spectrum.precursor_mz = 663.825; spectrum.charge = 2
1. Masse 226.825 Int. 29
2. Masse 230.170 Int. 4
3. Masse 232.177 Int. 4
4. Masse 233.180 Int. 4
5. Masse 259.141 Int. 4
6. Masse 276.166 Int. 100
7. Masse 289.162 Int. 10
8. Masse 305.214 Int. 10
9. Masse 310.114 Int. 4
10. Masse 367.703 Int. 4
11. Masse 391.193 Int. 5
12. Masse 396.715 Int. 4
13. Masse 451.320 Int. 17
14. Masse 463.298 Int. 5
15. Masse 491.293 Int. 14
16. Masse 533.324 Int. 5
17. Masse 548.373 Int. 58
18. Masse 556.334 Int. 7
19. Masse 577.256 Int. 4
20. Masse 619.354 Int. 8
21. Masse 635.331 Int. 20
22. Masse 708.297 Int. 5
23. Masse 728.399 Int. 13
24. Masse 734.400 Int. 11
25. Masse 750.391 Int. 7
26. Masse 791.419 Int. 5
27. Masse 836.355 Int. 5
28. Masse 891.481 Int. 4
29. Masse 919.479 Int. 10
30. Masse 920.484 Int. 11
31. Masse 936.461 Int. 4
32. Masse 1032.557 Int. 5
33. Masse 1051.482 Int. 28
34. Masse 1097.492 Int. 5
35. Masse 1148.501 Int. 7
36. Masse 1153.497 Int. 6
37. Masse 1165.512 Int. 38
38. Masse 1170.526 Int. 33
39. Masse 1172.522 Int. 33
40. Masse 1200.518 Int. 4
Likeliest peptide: [TMTpro]-WQMGEDTR (0.99)
Formula: C50[13C]7H88N14[15N]2O18S
From protein: FecR protein domain-containing protein (Bd1118, Q6MNW2)
Peak assignments:
1. Masse 226.825 Int. 29 unknown
2. Masse 230.170 Int. 4 unknown
3. Masse 232.177 Int. 4 unknown
4. Masse 233.180 Int. 4 unknown
5. Masse 259.141 Int. 4 y2-NH3+
6. Masse 276.166 Int. 100 y2+
7. Masse 289.162 Int. 10 unknown
8. Masse 305.214 Int. 10 whole tag
9. Masse 310.114 Int. 4 unknown
10. Masse 367.703 Int. 4 unknown
11. Masse 391.193 Int. 5 y3+
12. Masse 396.715 Int. 4 unknown
13. Masse 451.320 Int. 17 unknown
14. Masse 463.298 Int. 5 a1+
15. Masse 491.293 Int. 14 b1+
16. Masse 533.324 Int. 5 unknown
17. Masse 548.373 Int. 58 unknown
18. Masse 556.334 Int. 7 unknown
19. Masse 577.256 Int. 4 y5+
20. Masse 619.354 Int. 8 b2+
21. Masse 635.331 Int. 20 unknown
22. Masse 708.297 Int. 5 y6+
23. Masse 728.399 Int. 13 unknown
24. Masse 734.400 Int. 11 unknown
25. Masse 750.391 Int. 7 b3+
26. Masse 791.419 Int. 5 unknown
27. Masse 836.355 Int. 5 y7+
28. Masse 891.481 Int. 4 unknown
29. Masse 919.479 Int. 10 unknown
30. Masse 920.484 Int. 11 unknown
31. Masse 936.461 Int. 4 b5+
32. Masse 1032.557 Int. 5 unknown
33. Masse 1051.482 Int. 28 b6+
34. Masse 1097.492 Int. 5 unknown
35. Masse 1148.501 Int. 7 unknown
36. Masse 1153.497 Int. 6 unknown
37. Masse 1165.512 Int. 38 unknown
38. Masse 1170.526 Int. 33 unknown
39. Masse 1172.522 Int. 33 unknown
40. Masse 1200.518 Int. 4 unknown

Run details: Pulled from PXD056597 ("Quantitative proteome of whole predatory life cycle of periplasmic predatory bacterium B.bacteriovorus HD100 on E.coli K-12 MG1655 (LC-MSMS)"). The material is from Bdellovibrio bacteriovorus HD100. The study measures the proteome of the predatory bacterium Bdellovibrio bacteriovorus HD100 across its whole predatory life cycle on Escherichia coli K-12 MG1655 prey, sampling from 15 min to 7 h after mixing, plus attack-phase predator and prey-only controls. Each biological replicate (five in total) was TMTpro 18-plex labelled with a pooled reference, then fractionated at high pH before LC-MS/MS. The sample: strain: HD100 and K-12 MG1655; material: cell pellet; genotype: wild type; medium: Ca/HEPES buffer. Digestion protease: trypsin. Spectra from Orbitrap Fusion Lumos.